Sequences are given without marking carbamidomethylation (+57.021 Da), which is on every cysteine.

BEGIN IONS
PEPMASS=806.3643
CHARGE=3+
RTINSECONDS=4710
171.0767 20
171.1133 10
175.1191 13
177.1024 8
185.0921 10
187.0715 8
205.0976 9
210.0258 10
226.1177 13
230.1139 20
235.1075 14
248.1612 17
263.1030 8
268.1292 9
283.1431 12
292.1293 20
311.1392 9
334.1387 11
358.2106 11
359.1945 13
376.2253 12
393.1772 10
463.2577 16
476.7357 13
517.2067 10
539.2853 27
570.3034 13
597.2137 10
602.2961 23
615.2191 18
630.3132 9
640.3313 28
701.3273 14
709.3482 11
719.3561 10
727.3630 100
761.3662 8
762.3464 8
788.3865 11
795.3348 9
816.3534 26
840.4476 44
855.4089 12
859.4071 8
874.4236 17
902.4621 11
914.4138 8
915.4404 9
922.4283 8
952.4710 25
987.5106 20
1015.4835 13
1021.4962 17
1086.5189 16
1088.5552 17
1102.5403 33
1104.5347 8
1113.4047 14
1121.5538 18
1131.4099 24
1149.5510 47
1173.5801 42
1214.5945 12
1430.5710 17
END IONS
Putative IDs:
  FGSYCPTTCGIADFLSTYQTK [99%]
Elemental formula: C107H157N25O35S2; Precursor error: -0.2 ppm; Matched intensity: 50%; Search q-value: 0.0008; From protein: Fibrinogen gamma chain (FGG, P02679); Protein positions: 41-61; Order not shown by the fragments: F1-G2, Y4-C5, P6-I11, Y18-Q19, T20-K21
Fragment ions: y2 (248.1612); y4 (539.2853); y5 (640.3313); y6 (727.3630); y7 (840.4476); y8 (987.5106); y9 (1102.5403); y10 (1173.5801); b2 (205.0976); b3 (292.1293); b5 (615.2191); b13 (1430.5710); y3-H2O (358.2106); y3-NH3 (359.1945); y6-H2O (709.3482); b5-H2O (597.2137); b10-H2O (1113.4047); a2 (177.1024); GI internal (171.1133); AD internal (187.0715); QT internal (230.1139); DF-CO internal (235.1075); DF internal (263.1030); ADF internal (334.1387); TYQ internal (393.1772); PTTCG internal (517.2067)

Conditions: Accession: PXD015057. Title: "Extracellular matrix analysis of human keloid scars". Sample: Homo sapiens. De-epithelialized dermis sequentially extracted with 0.5 M NaCl, 0.08% SDS (not analysed) and 4 M GuHCl; deglycosylation in O18-water, reduction, alkylation, acetone precipitation, trypsin digestion, C18 cleanup; nanoLC Q Exactive Plus DDA top-15, label-free. Experimental condition: material: dermis (de-epithelialized skin); extract: 4 M guanidine hydrochloride (integral ECM fraction). Digest: trypsin.